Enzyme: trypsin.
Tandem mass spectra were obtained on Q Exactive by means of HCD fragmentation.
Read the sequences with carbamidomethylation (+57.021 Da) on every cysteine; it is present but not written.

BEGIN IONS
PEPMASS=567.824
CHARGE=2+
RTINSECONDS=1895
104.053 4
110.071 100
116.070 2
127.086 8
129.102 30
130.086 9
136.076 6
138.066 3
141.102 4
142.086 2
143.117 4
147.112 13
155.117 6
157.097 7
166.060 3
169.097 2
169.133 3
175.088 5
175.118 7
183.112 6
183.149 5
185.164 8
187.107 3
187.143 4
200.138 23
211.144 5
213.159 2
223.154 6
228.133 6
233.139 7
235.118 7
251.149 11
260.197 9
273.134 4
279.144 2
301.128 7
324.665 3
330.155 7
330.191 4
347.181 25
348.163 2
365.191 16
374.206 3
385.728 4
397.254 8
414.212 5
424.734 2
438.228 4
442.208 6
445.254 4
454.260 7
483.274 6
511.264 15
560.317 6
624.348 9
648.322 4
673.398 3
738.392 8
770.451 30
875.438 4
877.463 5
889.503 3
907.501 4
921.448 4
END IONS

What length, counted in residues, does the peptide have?
Length: 9 residues.

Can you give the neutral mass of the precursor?
1133.633 Da, the result of (m/z minus 1.00728) times 2.

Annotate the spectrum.
y1: 147.112
y2: 260.197
y3: 397.254
y4: 560.317
y5: 673.398
y6: 770.451
y6^2+: 385.728
y7: 907.501
y7^2+: 454.260
b2: 228.133
b3: 365.191
b6: 738.392
b7: 875.438
b7^2+: 438.228
y1-18: 129.102
y1-17: 130.086
b3-18: 347.181
b3-17: 348.163
a2: 200.138
internal PI-28: 183.149
internal PI: 211.144
internal IH-28: 223.154
internal HP: 235.118
internal IH: 251.149
internal YH-28: 273.134
internal YH: 301.128
internal PIY: 374.206
internal IYH: 414.212
internal HPIY: 511.264
internal PIYHI: 624.348
imm. H: 110.071
imm. Y: 136.076

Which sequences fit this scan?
{"NIHPIYHIK": "very strong"}

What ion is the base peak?
Assignment for m/z 110.071: imm. H, i.e. the immonium ion of histidine.

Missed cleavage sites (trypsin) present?
Missed cleavages: none.

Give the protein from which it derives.
KRR1 small subunit processome component (DASC09_007170, A0AAV5QFJ0, Saccharomycopsis crataegensis), residues 193 to 201.

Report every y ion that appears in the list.
y1, y2, y3, y4, y5, y6 and y7.